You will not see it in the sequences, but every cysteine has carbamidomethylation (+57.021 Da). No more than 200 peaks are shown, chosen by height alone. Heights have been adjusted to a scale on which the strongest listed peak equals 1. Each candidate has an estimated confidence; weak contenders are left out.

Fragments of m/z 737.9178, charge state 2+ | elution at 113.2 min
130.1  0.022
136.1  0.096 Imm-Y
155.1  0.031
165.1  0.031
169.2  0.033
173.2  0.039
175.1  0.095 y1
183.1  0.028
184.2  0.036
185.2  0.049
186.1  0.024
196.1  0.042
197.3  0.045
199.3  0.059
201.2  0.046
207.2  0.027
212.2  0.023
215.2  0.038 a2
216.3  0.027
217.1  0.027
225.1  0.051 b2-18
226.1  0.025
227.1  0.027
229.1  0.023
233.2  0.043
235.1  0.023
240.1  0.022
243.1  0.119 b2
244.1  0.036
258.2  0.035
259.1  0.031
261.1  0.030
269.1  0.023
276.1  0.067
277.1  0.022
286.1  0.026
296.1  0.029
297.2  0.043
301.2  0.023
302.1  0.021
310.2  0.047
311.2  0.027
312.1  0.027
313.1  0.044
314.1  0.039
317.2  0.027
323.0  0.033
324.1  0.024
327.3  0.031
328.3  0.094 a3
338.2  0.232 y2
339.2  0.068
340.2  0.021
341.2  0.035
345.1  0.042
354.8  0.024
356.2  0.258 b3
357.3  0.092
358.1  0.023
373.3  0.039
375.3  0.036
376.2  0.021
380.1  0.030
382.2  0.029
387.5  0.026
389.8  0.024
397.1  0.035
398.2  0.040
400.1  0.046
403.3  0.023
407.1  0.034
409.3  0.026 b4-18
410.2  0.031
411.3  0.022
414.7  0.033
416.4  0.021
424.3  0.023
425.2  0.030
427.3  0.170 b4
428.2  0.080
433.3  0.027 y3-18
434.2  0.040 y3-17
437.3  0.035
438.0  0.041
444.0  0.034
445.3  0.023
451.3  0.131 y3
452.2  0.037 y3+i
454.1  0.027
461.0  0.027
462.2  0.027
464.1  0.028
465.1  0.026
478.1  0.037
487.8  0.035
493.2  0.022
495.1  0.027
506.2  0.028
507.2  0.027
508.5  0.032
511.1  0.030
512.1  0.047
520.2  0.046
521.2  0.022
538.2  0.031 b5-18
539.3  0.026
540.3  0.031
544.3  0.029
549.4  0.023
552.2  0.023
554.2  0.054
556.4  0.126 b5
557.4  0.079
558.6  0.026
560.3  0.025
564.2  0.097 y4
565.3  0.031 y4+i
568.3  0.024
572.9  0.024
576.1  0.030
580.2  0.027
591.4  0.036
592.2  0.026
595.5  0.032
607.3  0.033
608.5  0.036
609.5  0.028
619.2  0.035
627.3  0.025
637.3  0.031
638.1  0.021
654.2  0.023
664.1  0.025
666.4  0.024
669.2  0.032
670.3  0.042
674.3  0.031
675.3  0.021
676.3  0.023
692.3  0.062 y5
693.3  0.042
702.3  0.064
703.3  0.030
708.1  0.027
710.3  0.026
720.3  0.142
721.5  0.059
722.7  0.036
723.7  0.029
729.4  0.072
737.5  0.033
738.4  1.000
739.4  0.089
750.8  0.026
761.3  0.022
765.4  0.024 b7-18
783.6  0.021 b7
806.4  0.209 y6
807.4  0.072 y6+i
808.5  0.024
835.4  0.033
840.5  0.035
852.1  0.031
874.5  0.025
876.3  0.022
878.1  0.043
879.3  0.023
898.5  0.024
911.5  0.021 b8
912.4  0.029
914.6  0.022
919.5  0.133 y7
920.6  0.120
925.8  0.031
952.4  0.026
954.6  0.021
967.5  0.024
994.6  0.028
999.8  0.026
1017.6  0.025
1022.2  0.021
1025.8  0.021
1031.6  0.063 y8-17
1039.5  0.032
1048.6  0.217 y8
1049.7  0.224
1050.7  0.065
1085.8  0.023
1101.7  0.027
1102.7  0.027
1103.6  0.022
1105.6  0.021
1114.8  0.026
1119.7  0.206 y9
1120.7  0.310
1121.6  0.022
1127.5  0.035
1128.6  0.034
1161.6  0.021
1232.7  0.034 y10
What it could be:
1. [Formyl]-LTLAELNQILYR [90%]
Elemental formula: C67H111N17O20 | Theoretical neutral mass: 1473.8191 Da | Precursor error: +1.3 ppm | Cleavages seen: 10 of 11 | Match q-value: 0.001 | From protein: Glycogen debranching enzyme (AGL, P35573) | Position in protein: 899-910 | Protein's organism: Homo sapiens

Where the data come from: organism=Homo sapiens. Sample conditions: material: skeletal muscle biopsy; clinical group: healthy (no neuromuscular disorder); extract: whole tissue protein lysate, tryptic digest. Digestion of the proteins employed trypsin. Fragment spectra were generated by HCD and measured on Orbitrap Fusion Lumos. MS2 resolution: low (0.5 m/z tolerance).